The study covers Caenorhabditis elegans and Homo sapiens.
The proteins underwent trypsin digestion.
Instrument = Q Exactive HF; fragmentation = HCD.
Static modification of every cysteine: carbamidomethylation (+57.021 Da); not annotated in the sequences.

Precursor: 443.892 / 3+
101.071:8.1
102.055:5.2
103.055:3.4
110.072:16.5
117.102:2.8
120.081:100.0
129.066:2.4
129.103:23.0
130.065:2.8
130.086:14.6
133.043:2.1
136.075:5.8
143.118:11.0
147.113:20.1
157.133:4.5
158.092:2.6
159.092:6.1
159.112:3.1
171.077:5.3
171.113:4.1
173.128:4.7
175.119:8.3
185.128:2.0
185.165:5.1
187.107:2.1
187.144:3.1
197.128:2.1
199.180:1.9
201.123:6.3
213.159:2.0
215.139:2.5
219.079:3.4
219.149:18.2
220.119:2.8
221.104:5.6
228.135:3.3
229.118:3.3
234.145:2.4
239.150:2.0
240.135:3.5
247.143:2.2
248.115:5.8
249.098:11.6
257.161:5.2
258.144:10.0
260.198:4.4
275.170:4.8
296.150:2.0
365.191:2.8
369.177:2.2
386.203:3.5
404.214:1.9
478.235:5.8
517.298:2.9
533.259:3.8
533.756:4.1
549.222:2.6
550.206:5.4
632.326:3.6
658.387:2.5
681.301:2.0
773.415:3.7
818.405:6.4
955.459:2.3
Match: FVQHWDLEQK
Confidence: 0.99
Formula: C62H88N16O17
Calculated mass: 1328.6513 Da
Share of listed intensity explained: 66%
Bond coverage: 8 of 9
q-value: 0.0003
Protein match: Endocytosis protein RME-8 (rme-8, G5ED36)
Location: 720-729
Precursor neutral mass: 1328.654 Da
Labelled peaks:
ion	m/z
immonium Q	101.071
immonium E	102.055
immonium H	110.072
immonium F	120.081
y1-H2O	129.103
y1-NH3	130.086
y1	147.113
immonium W	159.092
int. DL-CO	201.123
a2	219.149
int. VQ	228.135
int. DL	229.118
b2	247.143
y2-H2O	257.161
y2-NH3	258.144
y2	275.170
int. VQH	365.191
y3-H2O	386.203
y3	404.214
y7++	478.235
y4	517.298
y8-H2O++	533.259
y8-NH3++	533.756
y5	632.326
y6	818.405
y7	955.459